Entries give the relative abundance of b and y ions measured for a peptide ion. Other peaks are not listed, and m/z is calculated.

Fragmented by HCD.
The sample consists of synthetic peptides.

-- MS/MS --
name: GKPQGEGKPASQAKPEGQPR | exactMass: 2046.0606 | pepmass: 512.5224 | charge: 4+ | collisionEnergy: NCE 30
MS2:
175.119=0.01 <y1>
186.124=0.25 <b2>
272.172=0.01 <y2>
342.177=0.11 <y6^2>
391.711=0.01 <b8^2>
406.225=0.01 <y7^2>
422.558=0.20 <y12^3>
457.252=0.02 <y4>
484.264=0.02 <y14^3>
505.773=0.02 <y9^2>
546.285=0.04 <y16^3>
549.289=0.08 <y10^2>
583.302=0.06 <b12^2>
584.807=0.04 <y11^2>
586.294=0.01 <y5>
588.971=0.08 <y17^3>
592.639=0.02 <b18^3>
597.299=0.12 <b6>
618.820=0.03 <b13^2>
621.322=1.00 <y18^3>
633.333=0.26 <y12^2>
654.321=0.03 <b7>
683.347=0.25 <y6>
697.381=0.01 <y13^2>
725.892=0.01 <y14^2>
782.416=0.05 <b8>
818.924=0.09 <y16^2>

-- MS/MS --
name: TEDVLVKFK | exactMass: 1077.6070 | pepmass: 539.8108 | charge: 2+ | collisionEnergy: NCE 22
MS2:
147.113=0.08 <y1>
231.098=0.72 <b2>
294.181=0.12 <y2>
346.124=0.38 <b3>
367.252=0.01 <y6^2>
422.276=0.19 <y3>
424.766=0.24 <y7^2>
445.193=0.21 <b4>
489.287=0.13 <y8^2>
521.345=0.28 <y4>
558.277=0.14 <b5>
634.429=0.47 <y5>
657.345=0.11 <b6>
733.497=0.20 <y6>
785.440=0.01 <b7>
848.524=1.00 <y7>
932.509=0.07 <b8>
977.567=0.03 <y8>

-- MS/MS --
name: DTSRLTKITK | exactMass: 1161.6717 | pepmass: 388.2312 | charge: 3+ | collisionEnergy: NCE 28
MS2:
147.113=0.21 <y1>
217.082=0.12 <b2>
248.160=0.33 <y2>
295.697=0.04 <y5^2>
361.245=0.16 <y3>
430.290=0.06 <y7^2>
458.267=0.08 <b8^2>
460.215=0.07 <b4>
473.806=1.00 <y8^2>
489.340=0.06 <y4>
508.790=0.04 <b9^2>
524.330=0.37 <y9^2>
573.299=0.06 <b5>
590.387=0.07 <y5>
674.347=0.10 <b6>
703.471=0.03 <y6>
802.442=0.07 <b7>

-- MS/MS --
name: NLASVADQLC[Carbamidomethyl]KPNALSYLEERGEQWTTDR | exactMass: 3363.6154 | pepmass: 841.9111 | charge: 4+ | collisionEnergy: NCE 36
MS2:
175.119=0.63 <y1>
228.134=0.69 <b2>
290.146=0.04 <y2>
299.171=0.27 <b3>
386.203=0.05 <b4>
391.194=0.04 <y3>
485.272=0.01 <b5>
492.241=0.05 <y4>
574.776=0.04 <y9^2>
628.302=0.02 <y15^3>
639.297=0.12 <y10^2>
678.321=0.05 <y5>
722.347=0.02 <y18^3>
760.360=0.05 <y12^2>
765.045=0.02 <y19^3>
806.379=0.07 <y6>
841.892=0.06 <y13^2>
885.408=0.10 <y14^2>
896.441=0.01 <b24^3>
935.422=0.01 <y7>
941.950=0.07 <y15^2>
960.791=0.05 <y24^3>
977.469=0.09 <y16^2>
992.443=0.07 <y8>
993.814=0.02 <y25^3>
1022.824=0.02 <y26^3>
1034.490=0.08 <y17^2>
1046.503=0.03 <y27^3>
1083.016=1.00 <y18^2>
1147.064=0.14 <y19^2>
1148.544=0.09 <y9>
1227.079=0.24 <y20^2>
1277.587=0.02 <y10>
1283.621=0.08 <y21^2>
1405.164=0.02 <y23^2>
1440.683=0.02 <y24^2>
1595.759=0.01 <b28^2>

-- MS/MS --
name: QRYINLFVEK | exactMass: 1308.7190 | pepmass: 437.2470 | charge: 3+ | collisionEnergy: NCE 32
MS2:
143.087=0.01 <b2^2>
147.113=0.70 <y1>
188.116=0.04 <y3^2>
224.619=0.07 <b3^2>
261.650=0.07 <y4^2>
276.155=0.81 <y2>
281.161=0.02 <b4^2>
285.167=0.39 <b2>
318.192=0.03 <y5^2>
338.182=0.12 <b5^2>
375.224=0.99 <y3>
394.724=0.03 <b6^2>
448.230=0.80 <b3>
468.259=0.01 <b7^2>
522.292=0.95 <y4>
561.314=0.48 <b4>
591.338=0.01 <y9^2>
635.376=0.25 <y5>
675.357=1.00 <b5>
749.419=0.15 <y6>
788.441=0.18 <b6>
862.503=0.01 <y7>
935.510=0.03 <b7>

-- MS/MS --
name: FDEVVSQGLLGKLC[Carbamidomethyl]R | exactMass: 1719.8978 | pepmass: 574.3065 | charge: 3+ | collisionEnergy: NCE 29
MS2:
175.119=0.10 <y1>
263.103=0.52 <b2>
335.150=0.04 <y2>
392.145=0.35 <b3>
448.234=0.08 <y3>
458.773=0.06 <y8^2>
491.214=0.09 <b4>
522.803=0.09 <y9^2>
566.319=0.77 <y10^2>
576.329=0.07 <y4>
615.853=1.00 <y11^2>
633.350=0.22 <y5>
665.387=0.42 <y12^2>
729.909=0.62 <y13^2>
746.434=0.19 <y6>
787.422=0.41 <y14^2>
859.518=0.05 <y7>
916.540=0.15 <y8>
1044.598=0.04 <y9>
1131.630=0.08 <y10>

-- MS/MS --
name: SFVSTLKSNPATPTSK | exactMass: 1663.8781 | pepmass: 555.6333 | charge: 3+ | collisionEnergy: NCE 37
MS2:
147.113=0.10 <y1>
234.145=0.29 <y2>
235.108=0.99 <b2>
267.150=0.02 <y5^2>
334.176=0.08 <b3>
335.193=0.12 <y3>
351.195=0.08 <y7^2>
408.217=0.01 <y8^2>
421.208=0.01 <b4>
432.245=1.00 <y4>
515.780=0.17 <y10^2>
522.256=0.01 <b5>
533.293=0.25 <y5>
572.322=0.06 <y11^2>
604.330=0.08 <y6>
622.846=0.05 <y12^2>
635.340=0.01 <b6>
666.362=0.20 <y13^2>
701.383=0.48 <y7>
715.896=0.10 <y14^2>
815.426=0.10 <y8>
850.467=0.02 <b8>
902.458=0.36 <y9>
964.510=0.04 <b9>
1030.553=0.16 <y10>
1143.637=0.03 <y11>
1244.684=0.01 <y12>
1331.717=0.01 <y13>

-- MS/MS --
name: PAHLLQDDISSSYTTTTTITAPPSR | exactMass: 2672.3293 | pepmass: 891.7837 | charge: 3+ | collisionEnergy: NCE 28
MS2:
169.097=0.01 <b2>
175.119=0.02 <y1>
228.632=0.01 <y4^2>
306.156=0.04 <b3>
359.204=0.03 <y3>
419.240=0.05 <b4>
445.722=0.04 <b8^2>
456.257=1.00 <y4>
472.264=0.01 <y9^2>
502.264=0.03 <b9^2>
527.294=0.25 <y5>
532.324=0.06 <b5>
545.780=0.03 <b10^2>
589.296=0.01 <b11^2>
628.341=0.51 <y6>
632.812=0.02 <b12^2>
660.383=0.05 <b6>
714.344=0.02 <b13^2>
741.425=0.21 <y7>
764.868=0.05 <b14^2>
775.410=0.04 <b7>
792.399=0.01 <y15^2>
815.391=0.03 <b15^2>
842.473=0.21 <y8>
865.915=0.02 <b16^2>
890.437=0.08 <b8>
892.457=0.16 <y17^2>
943.521=0.17 <y9>
1003.521=0.07 <b9>
1044.568=0.13 <y10>
1074.029=0.01 <b20^2>
1090.553=0.04 <b10>
1145.616=0.10 <y11>
1177.585=0.02 <b11>
1246.664=0.10 <y12>
1264.617=0.03 <b12>
1427.680=0.03 <b13>
1496.759=0.01 <y14>
1528.728=0.02 <b14>
1629.776=0.01 <b15>

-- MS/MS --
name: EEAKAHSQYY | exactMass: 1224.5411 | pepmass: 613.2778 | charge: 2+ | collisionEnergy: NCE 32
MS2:
182.081=0.63 <y1>
259.092=0.47 <b2>
330.130=0.07 <b3>
345.145=1.00 <y2>
377.180=0.14 <b7^2>
441.209=0.43 <b8^2>
448.717=0.04 <y7^2>
458.225=0.12 <b4>
473.203=0.06 <y3>
484.235=0.12 <y8^2>
522.741=0.16 <b9^2>
529.262=0.15 <b5>
548.757=0.04 <y9^2>
560.235=0.03 <y4>
666.321=0.31 <b6>
697.294=0.14 <y5>
753.353=0.22 <b7>
768.331=0.21 <y6>
881.411=0.39 <b8>
896.426=0.17 <y7>
967.463=0.39 <y8>
1044.474=0.09 <b9>
1096.506=0.05 <y9>

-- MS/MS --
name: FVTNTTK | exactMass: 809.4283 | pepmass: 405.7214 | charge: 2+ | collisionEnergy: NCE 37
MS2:
147.113=0.82 <y1>
247.144=0.16 <b2>
248.160=0.69 <y2>
349.208=0.66 <y3>
463.251=0.22 <y4>
564.299=1.00 <y5>
663.367=0.26 <y6>

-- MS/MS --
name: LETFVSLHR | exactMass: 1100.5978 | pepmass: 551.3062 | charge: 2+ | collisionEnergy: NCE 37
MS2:
175.119=0.47 <y1>
243.134=0.73 <b2>
256.651=0.02 <y4^2>
306.185=0.05 <y5^2>
312.178=0.17 <y2>
344.182=0.18 <b3>
379.719=0.04 <y6^2>
425.262=0.17 <y3>
430.243=0.03 <y7^2>
491.250=0.01 <b4>
494.764=0.01 <y8^2>
512.294=1.00 <y4>
611.362=0.87 <y5>
677.350=0.01 <b6>
758.431=0.50 <y6>
859.478=0.90 <y7>
988.521=0.19 <y8>

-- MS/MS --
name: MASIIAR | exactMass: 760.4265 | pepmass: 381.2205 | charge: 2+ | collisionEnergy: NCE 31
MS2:
175.119=0.40 <y1>
203.085=0.21 <b2>
236.666=0.01 <y4^2>
246.156=0.10 <y2>
290.117=0.06 <b3>
359.240=0.32 <y3>
472.324=0.18 <y4>
559.356=1.00 <y5>
630.393=0.70 <y6>

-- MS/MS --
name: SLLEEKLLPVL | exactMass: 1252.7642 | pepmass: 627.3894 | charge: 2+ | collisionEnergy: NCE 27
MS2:
132.102=0.19 <y1>
201.123=0.56 <b2>
231.170=0.06 <y2>
314.207=0.17 <b3>
328.223=0.96 <y3>
407.239=0.01 <b7^2>
441.307=0.08 <y4>
443.250=0.07 <b4>
463.781=0.05 <b8^2>
512.308=0.35 <b9^2>
527.331=0.07 <y9^2>
554.391=0.01 <y5>
561.842=0.04 <b10^2>
572.293=0.07 <b5>
583.873=0.01 <y10^2>
682.486=0.07 <y6>
700.388=0.05 <b6>
811.529=0.20 <y7>
813.472=0.31 <b7>
926.556=1.00 <b8>
940.571=0.32 <y8>
1023.608=0.02 <b9>
1053.655=0.33 <y9>
1122.677=0.18 <b10>

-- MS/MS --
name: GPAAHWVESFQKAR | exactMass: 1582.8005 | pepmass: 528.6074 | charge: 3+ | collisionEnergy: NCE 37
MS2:
155.081=1.00 <b2>
175.119=0.59 <y1>
226.119=0.30 <b3>
246.156=0.25 <y2>
297.156=0.06 <b4>
368.709=0.08 <y6^2>
374.251=0.36 <y3>
433.230=0.05 <y7^2>
434.215=0.20 <b5>
502.310=0.59 <y4>
575.804=0.10 <y9^2>
620.294=0.17 <b6>
644.333=0.32 <y10^2>
649.378=0.28 <y5>
715.370=0.18 <y12^2>
719.362=0.28 <b7>
736.410=0.49 <y6>
848.405=0.20 <b8>
865.453=0.62 <y7>
935.437=0.07 <b9>
964.521=0.62 <y8>
1150.600=0.38 <y9>